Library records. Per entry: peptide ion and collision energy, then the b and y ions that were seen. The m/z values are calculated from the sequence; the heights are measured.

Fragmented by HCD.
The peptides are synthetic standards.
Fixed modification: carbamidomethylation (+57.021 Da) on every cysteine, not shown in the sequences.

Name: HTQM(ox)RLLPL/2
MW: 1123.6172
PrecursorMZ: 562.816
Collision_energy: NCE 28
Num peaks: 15
229.155 100 y2
239.114 32 b2
335.658 2 b5^2+
342.239 5 y3
367.172 1 b3
392.200 13 b6^2+
448.742 82 b7^2+
497.269 14 b8^2+
611.424 2 y5
670.309 2 b5
758.459 5 y6
783.393 6 b6
886.518 29 y7
896.477 65 b7
987.566 34 y8

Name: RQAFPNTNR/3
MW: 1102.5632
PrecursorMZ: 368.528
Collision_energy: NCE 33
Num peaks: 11
175.119 22 y1
285.167 40 b2
289.162 6 y2
301.156 7 y5^2+
356.204 100 b3
374.690 2 y6^2+
390.210 22 y3
503.272 42 b4
504.252 42 y4
601.305 52 y5
714.368 2 b6

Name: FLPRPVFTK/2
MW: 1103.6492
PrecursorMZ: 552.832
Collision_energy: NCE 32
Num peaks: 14
147.113 21 y1
248.160 18 y2
261.160 16 b2
395.229 6 y3
422.756 49 y7^2+
479.298 8 y8^2+
514.314 4 b4
591.350 5 y5
710.435 12 b6
747.451 3 y6
844.504 100 y7
857.503 26 b7
957.588 3 y8
958.551 16 b8

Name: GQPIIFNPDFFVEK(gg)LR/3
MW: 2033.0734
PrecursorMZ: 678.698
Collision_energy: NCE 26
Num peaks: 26
175.119 4 y1
186.087 41 b2
283.140 2 b3
288.203 4 y2
330.195 1 y4^2+
379.730 5 y5^2+
396.224 4 b4
453.264 5 y6^2+
509.308 3 b5
526.798 4 y7^2+
530.341 7 y3
632.838 14 y9^2+
656.377 2 b6
659.383 25 y4
689.859 6 y10^2+
758.452 18 y5
763.394 9 y11^2+
819.936 20 y12^2+
876.478 5 y13^2+
905.520 13 y6
925.004 100 y14^2+
1052.589 5 y7
1167.616 1 y8
1264.668 16 y9
1378.711 4 y10
1525.780 3 y11

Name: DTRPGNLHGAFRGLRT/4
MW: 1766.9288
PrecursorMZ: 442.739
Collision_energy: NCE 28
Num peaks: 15
321.154 3 b6^2+
338.858 28 y9^3+
373.183 3 b3
376.553 8 y10^3+
377.696 2 b7^2+
410.743 5 y7^2+
439.254 100 y8^2+
465.925 13 y13^3+
507.783 60 y9^2+
517.959 7 y14^3+
527.257 5 b5
551.641 3 y15^3+
564.325 3 y10^2+
641.300 25 b6
754.384 17 b7

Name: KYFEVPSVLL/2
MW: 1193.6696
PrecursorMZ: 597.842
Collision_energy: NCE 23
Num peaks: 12
132.102 11 y1
245.186 30 y2
426.219 2 b7^2+
475.753 7 b8^2+
528.339 26 y5
532.295 12 b9^2+
568.277 3 b4
627.408 3 y6
667.345 27 b5
851.430 11 b7
950.498 100 b8
1063.582 25 b9

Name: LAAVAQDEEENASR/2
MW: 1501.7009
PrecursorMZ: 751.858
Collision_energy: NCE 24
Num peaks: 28
175.119 5 y1
185.128 32 b2
256.166 88 b3
262.151 13 y2
333.188 8 y3
355.234 49 b4
426.271 25 b5
447.231 13 y4
539.226 7 y9^2+
554.330 13 b6
574.744 18 y10^2+
576.274 13 y5
624.279 21 y11^2+
659.797 29 y12^2+
669.357 7 b7
695.316 7 y13^2+
705.316 15 y6
798.399 3 b8
834.359 18 y7
927.442 2 b9
949.386 47 y8
1056.484 2 b10
1077.444 51 y9
1148.481 100 y10
1170.527 1 b11
1241.564 2 b12
1247.550 14 y11
1318.587 8 y12

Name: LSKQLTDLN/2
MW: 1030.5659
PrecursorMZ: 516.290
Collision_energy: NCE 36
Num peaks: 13
133.061 100 y1
201.123 21 b2
246.145 16 y2
329.218 6 b3
393.721 3 b7^2+
457.277 26 b4
462.219 1 y4
570.361 10 b5
671.409 4 b6
786.436 21 b7
831.457 4 y7
899.520 1 b8
918.489 4 y8

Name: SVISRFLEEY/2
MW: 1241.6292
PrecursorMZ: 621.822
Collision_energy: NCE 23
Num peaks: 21
182.081 62 y1
187.108 58 b2
300.192 14 b3
311.124 33 y2
387.224 3 b4
402.242 1 b7^2+
440.166 25 y3
466.764 9 b8^2+
528.772 48 y8^2+
531.285 31 b9^2+
543.325 15 b5
553.250 5 y4
578.306 2 y9^2+
690.393 11 b6
700.319 7 y5
803.477 69 b7
856.420 7 y6
932.520 100 b8
943.452 50 y7
1056.536 92 y8
1061.563 64 b9

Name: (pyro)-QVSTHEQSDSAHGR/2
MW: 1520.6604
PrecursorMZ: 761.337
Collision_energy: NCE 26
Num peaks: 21
175.119 13 y1
232.140 38 y2
369.199 29 y3
440.236 12 y4
527.268 83 y5
536.246 70 b5
562.247 92 y10^2+
612.771 31 y11^2+
642.295 21 y6
656.287 42 y12^2+
665.289 63 b6
729.327 69 y7
793.348 46 b7
857.386 87 y8
880.380 8 b8
986.429 100 y9
995.406 59 b9
1123.488 20 y10
1153.476 18 b11
1290.535 19 b12
1347.556 9 b13